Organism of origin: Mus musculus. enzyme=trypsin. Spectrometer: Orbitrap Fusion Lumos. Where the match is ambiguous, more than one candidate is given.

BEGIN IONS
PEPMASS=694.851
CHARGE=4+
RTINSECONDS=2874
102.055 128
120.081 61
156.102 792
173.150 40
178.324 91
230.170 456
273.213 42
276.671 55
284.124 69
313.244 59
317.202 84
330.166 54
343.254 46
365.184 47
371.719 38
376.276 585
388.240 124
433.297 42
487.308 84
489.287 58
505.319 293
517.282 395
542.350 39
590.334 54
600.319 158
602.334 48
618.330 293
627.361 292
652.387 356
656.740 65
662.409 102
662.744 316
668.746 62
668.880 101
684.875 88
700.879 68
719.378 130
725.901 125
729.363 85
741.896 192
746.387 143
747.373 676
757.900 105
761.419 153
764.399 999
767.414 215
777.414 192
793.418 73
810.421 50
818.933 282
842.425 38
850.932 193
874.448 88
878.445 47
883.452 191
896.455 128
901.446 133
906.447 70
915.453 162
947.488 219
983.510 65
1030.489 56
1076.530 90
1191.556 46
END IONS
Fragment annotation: y1 +K[TMT6plex] at 376.276, y2 +E at 505.319, y3 +F at 652.387, y4 +D at 767.414, y5 +E at 896.455, y6^2 +K[TMT6plex] at 627.361, b1 +[TMT6plex]-S at 317.202, b2 +A at 388.240, b3 +E at 517.282, b4 +T at 618.330, b5 +E at 747.373, b6 +K[Lactyl] at 947.488, b7 +E at 1076.530, y2-H2O at 487.308, y5-H2O at 878.445, y10-NH3^2 at 842.425, b4-H2O at 600.319, b5-H2O at 729.363, a3 at 489.287, a4 at 590.334, a5 at 719.378, internal-EK[Lactyl] at 330.166, internal-K[TMT6plex]ED at 602.334, imm(E) at 102.055, imm(F) at 120.081, tag ion at 230.170
Best hit: [TMT6plex]-SAETEK[Lactyl]EMANMK[TMT6plex]EDFEK[TMT6plex]
ID confidence: fair